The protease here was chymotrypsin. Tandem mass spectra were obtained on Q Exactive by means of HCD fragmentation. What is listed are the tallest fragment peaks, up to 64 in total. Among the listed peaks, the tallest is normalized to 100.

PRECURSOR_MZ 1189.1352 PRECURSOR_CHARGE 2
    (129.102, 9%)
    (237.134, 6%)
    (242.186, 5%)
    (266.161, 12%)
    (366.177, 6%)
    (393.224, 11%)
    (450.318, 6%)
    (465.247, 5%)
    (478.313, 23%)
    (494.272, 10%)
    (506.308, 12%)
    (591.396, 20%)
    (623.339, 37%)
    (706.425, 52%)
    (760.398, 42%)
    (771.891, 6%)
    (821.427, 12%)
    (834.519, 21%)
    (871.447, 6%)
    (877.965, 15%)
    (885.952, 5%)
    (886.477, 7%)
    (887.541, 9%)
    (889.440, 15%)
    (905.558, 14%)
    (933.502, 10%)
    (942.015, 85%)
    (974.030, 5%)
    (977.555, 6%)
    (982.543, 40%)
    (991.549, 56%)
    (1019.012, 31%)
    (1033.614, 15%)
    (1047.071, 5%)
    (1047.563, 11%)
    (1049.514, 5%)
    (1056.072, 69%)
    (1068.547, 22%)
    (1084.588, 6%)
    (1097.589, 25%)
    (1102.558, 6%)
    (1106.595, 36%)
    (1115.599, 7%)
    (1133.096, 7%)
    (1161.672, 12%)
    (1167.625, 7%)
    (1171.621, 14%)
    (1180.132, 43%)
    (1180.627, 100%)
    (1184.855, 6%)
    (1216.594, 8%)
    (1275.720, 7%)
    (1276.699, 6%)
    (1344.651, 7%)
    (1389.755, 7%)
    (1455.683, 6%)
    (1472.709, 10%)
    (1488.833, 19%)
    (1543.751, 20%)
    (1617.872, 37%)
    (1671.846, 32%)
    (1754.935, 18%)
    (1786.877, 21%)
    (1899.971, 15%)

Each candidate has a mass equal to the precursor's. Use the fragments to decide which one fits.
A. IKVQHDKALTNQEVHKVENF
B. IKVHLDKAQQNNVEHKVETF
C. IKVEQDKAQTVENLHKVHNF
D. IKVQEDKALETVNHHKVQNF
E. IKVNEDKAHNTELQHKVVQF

B

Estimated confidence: 0.99
What each peak is: 1180.627 precursor-NH3(2+); 942.015 b16(2+); 1056.072 b18(2+); 991.549 b17(2+); 706.425 b6; 1180.132 precursor-H2O(2+); 760.398 y6; 982.543 b17-H2O(2+); 623.339 y5; 1617.872 b14; 1106.595 b19(2+); 1671.846 y14; 1019.012 y17(2+); 1097.589 b19-H2O(2+); 478.313 b4; 1068.547 y18(2+); 834.519 b7; 1786.877 y15; 591.396 b5; 1543.751 y13; 1488.833 b13; 1754.935 b15; 877.965 b15(2+); 1899.971 y16; 1033.614 b9; 889.440 y7; 905.558 b8; 1161.672 b10; 266.161 internal HK; 1047.563 b18-NH3(2+); 1472.709 y12; 494.272 internal HLDK; 933.502 b16-NH3(2+); 887.541 b8-H2O; 1216.594 y10; 1275.720 b11; 1389.755 b12; 1344.651 y11; 450.318 a4; 1455.683 y12-NH3; 237.134 internal VH; 366.177 internal HLD; 1102.558 y9; 242.186 b2; 1047.071 b18-H2O(2+); 465.247 internal VHLD